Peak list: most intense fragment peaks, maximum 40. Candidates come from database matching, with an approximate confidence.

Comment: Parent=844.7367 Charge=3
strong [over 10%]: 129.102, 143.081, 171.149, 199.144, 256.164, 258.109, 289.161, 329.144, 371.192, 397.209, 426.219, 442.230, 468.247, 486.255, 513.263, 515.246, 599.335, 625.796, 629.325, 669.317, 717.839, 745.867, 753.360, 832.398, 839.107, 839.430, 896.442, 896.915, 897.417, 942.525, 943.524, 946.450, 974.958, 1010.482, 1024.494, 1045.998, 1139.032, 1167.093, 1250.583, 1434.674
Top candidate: AALGEAAGVESAAPSPEGAGNGLEHGGR - 90%
Modified residues: none
Monoisotopic mass: 2531.2001 Da
Error: -4.7 ppm
Explained intensity: 71%
Cleavages seen: 16 of 27
From protein: DUF4175 domain-containing protein (Amuc_1163, B2URA3)
Species: Akkermansia muciniphila
Precursor neutral mass: 2531.188 Da
Stretches of unproven order: G4-E5, S11-A12, P16-E17, G18-A19, G20-E24, G26-R28
What each peak is: 143.081 (b2), 256.164 (b3), 258.109 (int. GEA), 289.161 (y3), 329.144 (int. GEAA), 371.192 (int. ALGE), 426.219 (y4), 442.230 (b5), 513.263 (b6), 625.796 (y13²⁺), 669.317 (y14²⁺), 717.839 (y15²⁺), 753.360 (y16²⁺), 832.398 (y18²⁺), 896.442 (y9), 896.915 (y19²⁺), 897.417 (y19²⁺ M+1), 946.450 (y20²⁺), 974.958 (y21²⁺), 1010.482 (y22²⁺), 1024.494 (y11), 1045.998 (y23²⁺), 1139.032 (y25²⁺), 1250.583 (y13), 1434.674 (y15)

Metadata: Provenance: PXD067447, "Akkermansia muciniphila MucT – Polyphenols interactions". Species sampled: Akkermansia muciniphila ATCC BAA-835. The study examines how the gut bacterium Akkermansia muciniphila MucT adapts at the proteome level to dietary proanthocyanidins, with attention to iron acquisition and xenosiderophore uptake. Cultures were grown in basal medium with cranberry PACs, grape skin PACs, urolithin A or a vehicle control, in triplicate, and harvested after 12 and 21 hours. Conditions of this sample: strain: MucT (ATCC BAA-835); material: cells; medium: basal medium; treatment: vehicle control; time: 12 h. The digestion used trypsin. Recorded with HCD fragmentation (instrument: Orbitrap Exploris 480).